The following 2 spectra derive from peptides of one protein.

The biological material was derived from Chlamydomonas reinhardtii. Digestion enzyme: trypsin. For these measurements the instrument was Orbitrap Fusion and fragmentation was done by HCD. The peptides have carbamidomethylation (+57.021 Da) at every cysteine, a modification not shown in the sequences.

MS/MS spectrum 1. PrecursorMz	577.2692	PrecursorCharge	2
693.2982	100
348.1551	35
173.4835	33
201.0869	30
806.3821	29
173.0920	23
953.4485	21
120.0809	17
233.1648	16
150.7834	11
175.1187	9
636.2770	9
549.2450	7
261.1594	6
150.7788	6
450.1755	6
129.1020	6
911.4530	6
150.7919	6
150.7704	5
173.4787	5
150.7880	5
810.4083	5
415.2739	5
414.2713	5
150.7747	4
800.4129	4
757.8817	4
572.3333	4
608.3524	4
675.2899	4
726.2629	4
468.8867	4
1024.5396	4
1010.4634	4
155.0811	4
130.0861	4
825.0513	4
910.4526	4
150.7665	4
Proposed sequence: AEFLGSVCDR
Reliability: 99%
Could also be: nothing close
Assigned peaks:
y1 175.1187
y3 450.1755
y4 549.2450
y5 636.2770
y6 693.2982
y7 806.3821
y8 953.4485
b2 201.0869
b3 348.1551
y6-H2O 675.2899
a2 173.0920
internal FL-CO 233.1648
internal FL 261.1594
imm. F 120.0809

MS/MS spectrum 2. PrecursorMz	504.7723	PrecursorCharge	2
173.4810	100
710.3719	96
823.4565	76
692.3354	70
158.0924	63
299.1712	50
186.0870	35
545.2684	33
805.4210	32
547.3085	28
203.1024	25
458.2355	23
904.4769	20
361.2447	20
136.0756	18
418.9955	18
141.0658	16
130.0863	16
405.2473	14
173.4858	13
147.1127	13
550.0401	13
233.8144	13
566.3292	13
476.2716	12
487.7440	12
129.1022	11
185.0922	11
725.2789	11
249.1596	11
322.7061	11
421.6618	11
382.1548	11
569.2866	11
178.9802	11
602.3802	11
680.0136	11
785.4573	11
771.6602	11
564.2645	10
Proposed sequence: NALYADTLK
Reliability: 99%
Could also be: nothing close
Assigned peaks:
y1 147.1127
y3 361.2447
y4 476.2716
y5 547.3085
y6 710.3719
y7 823.4565
b2 186.0870
b3 299.1712
y1-H2O 129.1022
y1-NH3 130.0863
a2 158.0924
imm. Y 136.0756
Apparently also in the isolation window: TTIFSPEGR (2+, m/z 504.26): b2 203.1024, y4 458.2355, y5 545.2684, y6 692.3354, y7 805.4210

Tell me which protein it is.
26S proteasome regulatory subunit RPN7 (CHLRE_13g581450v5, A0A2K3D0E5).

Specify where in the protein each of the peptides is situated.
AEFLGSVCDR (103-112), NALYADTLK (358-366).

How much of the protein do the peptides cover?
They cover 5% of the protein, 19 of its 385 residues.